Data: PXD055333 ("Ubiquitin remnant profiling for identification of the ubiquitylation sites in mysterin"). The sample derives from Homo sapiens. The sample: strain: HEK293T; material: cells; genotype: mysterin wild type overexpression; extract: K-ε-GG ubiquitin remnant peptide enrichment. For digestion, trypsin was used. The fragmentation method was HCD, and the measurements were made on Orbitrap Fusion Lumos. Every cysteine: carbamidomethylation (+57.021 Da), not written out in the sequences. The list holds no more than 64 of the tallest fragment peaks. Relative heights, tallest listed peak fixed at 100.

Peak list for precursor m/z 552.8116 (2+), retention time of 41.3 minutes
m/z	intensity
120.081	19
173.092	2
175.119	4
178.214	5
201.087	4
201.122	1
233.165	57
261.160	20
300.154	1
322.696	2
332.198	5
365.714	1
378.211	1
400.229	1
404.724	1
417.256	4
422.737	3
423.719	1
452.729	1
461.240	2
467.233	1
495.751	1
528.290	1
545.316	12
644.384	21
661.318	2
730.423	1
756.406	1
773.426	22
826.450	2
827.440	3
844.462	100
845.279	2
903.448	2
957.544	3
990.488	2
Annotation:
120.081 imm F
173.092 internal AE-CO
175.119 y(1)
201.087 internal AE
233.165 a(2)
261.160 b(2)
300.154 internal AEV
322.696 y(4)^2
332.198 b(3)
378.211 y(5)-H2O^2
400.229 y(2)-NH3
417.256 y(2)
422.737 y(6)^2
461.240 b(4)
528.290 y(3)-NH3
545.316 y(3)
644.384 y(4)
756.406 y(5)-NH3
773.426 y(5)
826.450 y(6)-H2O
827.440 y(6)-NH3
844.462 y(6)
957.544 y(7)
Top hit: FIAEVQK[GG]R
How sure: high, 99%
Mods: a diglycine remnant of ubiquitin on K7
Elemental formula: C49H81N15O14
Error: -0.1 ppm
Backbone bonds with an ion: 7 of 7
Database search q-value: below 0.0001
Source protein: Melanoma-associated antigen D1 (MAGED1, Q9Y5V3)
Protein positions: 650-657
Taxon: Homo sapiens
Observed mass: 1103.609 Da